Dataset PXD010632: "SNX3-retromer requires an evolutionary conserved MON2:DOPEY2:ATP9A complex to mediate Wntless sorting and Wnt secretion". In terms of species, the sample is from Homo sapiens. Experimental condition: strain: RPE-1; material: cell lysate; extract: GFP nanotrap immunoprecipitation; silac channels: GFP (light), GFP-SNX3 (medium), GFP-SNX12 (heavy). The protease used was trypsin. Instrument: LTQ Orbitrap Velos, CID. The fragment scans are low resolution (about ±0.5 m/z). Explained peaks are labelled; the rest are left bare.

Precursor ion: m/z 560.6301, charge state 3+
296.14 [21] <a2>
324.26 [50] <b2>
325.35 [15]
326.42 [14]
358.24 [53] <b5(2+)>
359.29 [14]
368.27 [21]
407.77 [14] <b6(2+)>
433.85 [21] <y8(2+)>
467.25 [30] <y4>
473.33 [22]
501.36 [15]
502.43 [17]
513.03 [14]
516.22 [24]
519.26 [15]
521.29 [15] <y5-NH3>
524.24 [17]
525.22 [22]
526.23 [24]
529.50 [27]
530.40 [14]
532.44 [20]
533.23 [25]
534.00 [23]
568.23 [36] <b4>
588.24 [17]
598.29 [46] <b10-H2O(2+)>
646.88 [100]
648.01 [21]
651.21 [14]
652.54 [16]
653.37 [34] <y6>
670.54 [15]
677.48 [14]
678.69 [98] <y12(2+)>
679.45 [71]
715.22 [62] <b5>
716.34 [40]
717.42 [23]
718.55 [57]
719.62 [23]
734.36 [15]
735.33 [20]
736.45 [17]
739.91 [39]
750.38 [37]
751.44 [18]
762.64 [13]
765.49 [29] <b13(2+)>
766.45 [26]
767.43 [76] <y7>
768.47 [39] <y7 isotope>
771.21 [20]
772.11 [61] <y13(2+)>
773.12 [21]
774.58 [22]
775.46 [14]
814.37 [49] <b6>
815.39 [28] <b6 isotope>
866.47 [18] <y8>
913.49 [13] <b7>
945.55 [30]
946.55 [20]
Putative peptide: HWPFM[Oxidation]VVNDAGR[Label:13C(6)]PK[Label:2H(4)] - confident
Modifications: oxidation on M5, a heavy SILAC label on R12 and a SILAC label on K14
Molecular formula: C70[13C]6H108[2H]4N22O19S
Calculated mass: 1678.8647 Da
Precursor mass error: +2.2 ppm
Share of listed intensity explained: 43%
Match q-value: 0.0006
Taxon: Homo sapiens
Residues the ladder does not order: P3-F4, D9-A10, G11-P13